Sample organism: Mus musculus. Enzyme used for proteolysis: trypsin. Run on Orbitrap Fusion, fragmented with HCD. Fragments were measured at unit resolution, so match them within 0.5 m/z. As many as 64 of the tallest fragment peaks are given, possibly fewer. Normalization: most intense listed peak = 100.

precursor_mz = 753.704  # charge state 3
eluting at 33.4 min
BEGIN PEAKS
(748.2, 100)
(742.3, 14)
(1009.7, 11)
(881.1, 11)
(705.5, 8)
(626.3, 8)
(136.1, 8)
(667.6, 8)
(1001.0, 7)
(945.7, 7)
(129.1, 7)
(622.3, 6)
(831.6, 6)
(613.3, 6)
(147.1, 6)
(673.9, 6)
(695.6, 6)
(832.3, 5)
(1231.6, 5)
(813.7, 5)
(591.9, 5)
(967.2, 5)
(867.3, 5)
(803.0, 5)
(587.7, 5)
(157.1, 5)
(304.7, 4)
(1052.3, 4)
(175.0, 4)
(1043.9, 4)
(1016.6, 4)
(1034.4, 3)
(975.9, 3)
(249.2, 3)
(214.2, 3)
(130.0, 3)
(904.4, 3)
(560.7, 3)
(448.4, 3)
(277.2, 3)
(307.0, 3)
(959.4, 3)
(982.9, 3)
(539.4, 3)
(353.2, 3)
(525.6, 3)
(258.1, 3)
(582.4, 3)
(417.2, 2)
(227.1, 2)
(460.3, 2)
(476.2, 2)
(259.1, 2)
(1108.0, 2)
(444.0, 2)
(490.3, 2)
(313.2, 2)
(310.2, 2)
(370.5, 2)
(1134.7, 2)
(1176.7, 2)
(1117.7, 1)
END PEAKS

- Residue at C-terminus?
  K, lysine.

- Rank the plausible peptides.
  QIQEHEQDSALREQLSGYK - 99%

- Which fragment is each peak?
  147.1 [y1], 310.2 [y2], 626.3 [y11²⁺], 881.1 [y15²⁺], 945.7 [y16²⁺], 1009.7 [y17²⁺], 129.1 [y1-H2O], 353.2 [b3-NH3], 214.2 [a2], 136.1 [immonium Y]

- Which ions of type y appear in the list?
  y1, y2, y11, y15, y16 and y17.

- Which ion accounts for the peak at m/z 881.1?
  mz=881.1; ion=y15²⁺; description=the last 15 residues (HEQDSALREQLSGYK), charge 2+

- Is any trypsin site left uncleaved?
  Uncut after R12; total 1.

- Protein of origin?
  Serine/threonine-protein kinase TAO2 (Taok2, Q6ZQ29), residues 485 to 503.